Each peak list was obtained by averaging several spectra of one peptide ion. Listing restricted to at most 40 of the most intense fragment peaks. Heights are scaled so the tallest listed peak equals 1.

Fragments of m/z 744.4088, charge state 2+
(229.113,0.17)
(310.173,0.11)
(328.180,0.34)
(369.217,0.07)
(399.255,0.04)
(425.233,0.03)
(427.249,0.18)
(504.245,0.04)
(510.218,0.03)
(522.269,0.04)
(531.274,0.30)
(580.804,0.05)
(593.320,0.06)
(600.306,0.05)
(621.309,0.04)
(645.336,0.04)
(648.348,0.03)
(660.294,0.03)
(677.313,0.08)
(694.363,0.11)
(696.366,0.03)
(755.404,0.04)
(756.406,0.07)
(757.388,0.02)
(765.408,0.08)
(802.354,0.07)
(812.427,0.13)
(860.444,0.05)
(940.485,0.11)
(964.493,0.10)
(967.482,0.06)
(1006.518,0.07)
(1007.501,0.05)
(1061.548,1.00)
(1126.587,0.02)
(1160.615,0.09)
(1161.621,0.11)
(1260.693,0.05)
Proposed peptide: EVVVPAQATFGELK
Confidence in the match: 0.99
Other candidates: none close
Molecular formula: C68H110N16O21 | Theoretical neutral mass: 1486.8031 Da | Bonds covered: 7 of 13
Fragment assignments:
m/z 229.11: b2+
m/z 310.17: b3-H2O+
m/z 328.18: b3+
m/z 399.26: a4+
m/z 427.25: b4+
m/z 522.27: y10-H2O++
m/z 531.27: y10++
m/z 580.80: y11++
m/z 593.32: y5+
m/z 694.36: y6+
m/z 765.41: y7+
m/z 964.49: y9+
m/z 1061.55: y10+
m/z 1160.62: y11+
m/z 1161.62: y11+ isotope

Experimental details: The sample was obtained from Zea mays. Precursor fragmentation: CID.